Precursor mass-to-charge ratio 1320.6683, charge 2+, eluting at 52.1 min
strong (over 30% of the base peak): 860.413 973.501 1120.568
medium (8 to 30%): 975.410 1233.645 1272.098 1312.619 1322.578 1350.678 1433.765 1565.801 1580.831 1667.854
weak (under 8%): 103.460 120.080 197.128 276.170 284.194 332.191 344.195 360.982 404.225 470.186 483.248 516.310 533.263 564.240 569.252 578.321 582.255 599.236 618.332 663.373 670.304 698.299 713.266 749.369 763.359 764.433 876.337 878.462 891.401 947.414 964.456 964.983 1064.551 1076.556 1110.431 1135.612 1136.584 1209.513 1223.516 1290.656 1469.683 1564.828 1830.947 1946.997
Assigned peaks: 332.191: y(3), 516.310: y(5), 663.373: y(6), 764.433: y(7), 878.462: y(8), 1064.551: y(9), 1135.612: y(10), 1350.678: y(12), 1564.828: y(14), 973.501: y(18)++, 1076.556: b(10), 1290.656: b(12), 1830.947: y(17)-H2O, 964.983: y(18)-NH3++, 197.128: b(2)-H2O, 344.195: b(3)-H2O, 120.080: immonium F
Proposed sequence: ITFFGEPGNITINTAWNTFALNAK [highly likely, 90%]
Elemental formula: C123H182N30O35; Theoretical neutral mass: 2639.3384 Da; Matched intensity: 24%; Bond coverage: 10 of 23; Neutral mass: 2639.322 Da; Residues the ladder does not order: I1-E6, P7-I10, T11-I12, N13-T14, A20-L21, N22-K24

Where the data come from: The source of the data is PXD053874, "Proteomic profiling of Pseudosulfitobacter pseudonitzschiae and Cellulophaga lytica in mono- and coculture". Species in the dataset: Cellulophaga lytica and Pseudosulfitobacter pseudonitzschiae. Conditions of this sample: material: cells from agar colonies; medium: RMAR agar (1.2% agar). Digestion of the proteins employed trypsin. MS instrument: Orbitrap Exploris 480 | fragmentation: HCD.